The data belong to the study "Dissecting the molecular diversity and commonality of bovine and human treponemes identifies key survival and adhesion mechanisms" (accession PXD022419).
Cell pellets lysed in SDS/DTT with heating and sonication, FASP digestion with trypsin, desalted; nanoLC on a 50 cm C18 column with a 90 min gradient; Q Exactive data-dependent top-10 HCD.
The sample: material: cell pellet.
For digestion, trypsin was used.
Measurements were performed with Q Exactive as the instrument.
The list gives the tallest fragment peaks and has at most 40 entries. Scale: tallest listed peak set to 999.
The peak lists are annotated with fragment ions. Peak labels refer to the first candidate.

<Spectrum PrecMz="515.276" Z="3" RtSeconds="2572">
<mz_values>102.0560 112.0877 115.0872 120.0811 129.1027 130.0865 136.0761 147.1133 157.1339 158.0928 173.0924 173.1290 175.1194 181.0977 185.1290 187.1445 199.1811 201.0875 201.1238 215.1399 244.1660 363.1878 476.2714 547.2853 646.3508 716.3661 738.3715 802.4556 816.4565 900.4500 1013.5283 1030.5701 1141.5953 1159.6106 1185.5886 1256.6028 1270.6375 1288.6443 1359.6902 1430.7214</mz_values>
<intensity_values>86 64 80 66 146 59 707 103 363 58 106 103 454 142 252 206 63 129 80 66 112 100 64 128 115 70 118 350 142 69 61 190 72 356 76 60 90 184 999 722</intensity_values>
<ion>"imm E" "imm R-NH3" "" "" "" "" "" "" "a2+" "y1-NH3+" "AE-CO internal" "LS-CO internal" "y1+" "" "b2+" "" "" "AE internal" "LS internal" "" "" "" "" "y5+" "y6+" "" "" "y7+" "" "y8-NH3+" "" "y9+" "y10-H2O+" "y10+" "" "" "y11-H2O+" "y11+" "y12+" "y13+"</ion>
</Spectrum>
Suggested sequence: LAAEELDRVGLSDR
Posterior probability: 99%
Modifications: none
Theoretical neutral mass: 1542.8002 Da
Bond coverage: 9 of 13
Neutral mass: 1542.806 Da
Order not fixed by the main ion series: L6-D7, G10-D13